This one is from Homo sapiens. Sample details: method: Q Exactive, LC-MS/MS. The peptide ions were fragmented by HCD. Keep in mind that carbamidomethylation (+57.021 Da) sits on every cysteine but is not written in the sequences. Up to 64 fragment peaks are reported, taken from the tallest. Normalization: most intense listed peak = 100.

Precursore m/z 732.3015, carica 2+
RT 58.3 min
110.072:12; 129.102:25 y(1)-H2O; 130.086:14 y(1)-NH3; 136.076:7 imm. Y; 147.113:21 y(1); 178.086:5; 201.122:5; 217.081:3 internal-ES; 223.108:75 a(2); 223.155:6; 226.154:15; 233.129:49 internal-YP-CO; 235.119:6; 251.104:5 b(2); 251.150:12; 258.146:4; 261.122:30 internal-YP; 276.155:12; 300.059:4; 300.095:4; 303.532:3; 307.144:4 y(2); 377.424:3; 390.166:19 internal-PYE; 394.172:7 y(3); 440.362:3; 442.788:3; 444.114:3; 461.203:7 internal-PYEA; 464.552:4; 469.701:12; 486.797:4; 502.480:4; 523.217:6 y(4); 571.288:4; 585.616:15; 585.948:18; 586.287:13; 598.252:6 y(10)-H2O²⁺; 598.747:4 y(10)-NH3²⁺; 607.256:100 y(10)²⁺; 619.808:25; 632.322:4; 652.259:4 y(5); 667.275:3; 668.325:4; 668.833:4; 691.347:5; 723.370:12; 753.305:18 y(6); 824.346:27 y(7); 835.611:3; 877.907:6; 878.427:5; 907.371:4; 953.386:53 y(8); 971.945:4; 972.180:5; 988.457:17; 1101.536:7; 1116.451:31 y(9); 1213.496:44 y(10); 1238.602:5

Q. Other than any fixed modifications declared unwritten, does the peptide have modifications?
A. No modification to report.

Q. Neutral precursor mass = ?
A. 1462.588 Da, found by subtracting 1.00728 from the m/z and multiplying the difference by 2.

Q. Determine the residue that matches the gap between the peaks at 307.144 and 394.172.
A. It works out to 87.028, which fits serine (S) (residue mass 87.032).

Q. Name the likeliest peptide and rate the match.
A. SYPYEATEESCK, firm, 99%

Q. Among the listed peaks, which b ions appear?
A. b2.